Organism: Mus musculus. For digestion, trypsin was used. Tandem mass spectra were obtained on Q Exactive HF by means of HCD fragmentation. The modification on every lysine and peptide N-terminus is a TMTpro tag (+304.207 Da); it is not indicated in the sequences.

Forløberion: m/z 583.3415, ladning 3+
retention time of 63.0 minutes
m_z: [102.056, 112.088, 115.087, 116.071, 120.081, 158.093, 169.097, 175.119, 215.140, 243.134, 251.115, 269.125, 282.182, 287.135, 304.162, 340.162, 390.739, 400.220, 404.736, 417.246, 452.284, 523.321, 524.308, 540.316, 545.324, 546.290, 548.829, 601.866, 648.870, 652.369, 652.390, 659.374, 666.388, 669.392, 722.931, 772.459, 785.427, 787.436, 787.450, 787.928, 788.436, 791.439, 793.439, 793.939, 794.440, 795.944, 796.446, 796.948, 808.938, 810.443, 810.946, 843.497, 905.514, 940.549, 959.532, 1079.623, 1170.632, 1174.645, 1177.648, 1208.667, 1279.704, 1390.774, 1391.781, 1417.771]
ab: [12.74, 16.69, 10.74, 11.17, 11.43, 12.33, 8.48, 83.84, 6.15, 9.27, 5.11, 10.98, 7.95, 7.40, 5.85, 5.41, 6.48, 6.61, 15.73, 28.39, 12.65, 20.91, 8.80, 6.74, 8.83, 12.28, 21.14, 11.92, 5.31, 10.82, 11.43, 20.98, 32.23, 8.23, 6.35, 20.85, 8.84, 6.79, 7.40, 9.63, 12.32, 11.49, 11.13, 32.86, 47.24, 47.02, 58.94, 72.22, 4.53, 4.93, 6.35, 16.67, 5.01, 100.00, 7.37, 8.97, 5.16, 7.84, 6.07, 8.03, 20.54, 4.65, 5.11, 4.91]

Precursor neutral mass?
1747.003 Da, calculated as (m/z − 1.00728) × 3.

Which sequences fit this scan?
1. FAERPALLELER	99%

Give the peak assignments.
ion	m/z
imm. E	102.056
imm. R-NH3	112.088
imm. F	120.081
y1-NH3	158.093
int(PA)	169.097
y1	175.119
int(LE-CO)	215.140
int(LE)	243.134
int(PAL)	282.182
y2-NH3	287.135
y2	304.162
y3-NH3	400.220
b4++	404.736
y3	417.246
b1	452.284
b2	523.321
int(PALLE)	524.308
y9-NH3++	540.316
b7++	545.324
y4	546.290
y9++	548.829
b8++	601.866
y11++	648.870
b3	652.369
y5	659.374
b9++	666.388
b10++	722.931
y6	772.459
b11++	787.450
b4-NH3	791.439
y7	843.497
b5	905.514
y8	940.549
b6-NH3	959.532
y9-NH3	1079.623
y10-NH3	1208.667
y11-NH3	1279.704

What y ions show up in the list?
y1, y2, y3, y4, y5, y6, y7, y8, y9 and y11.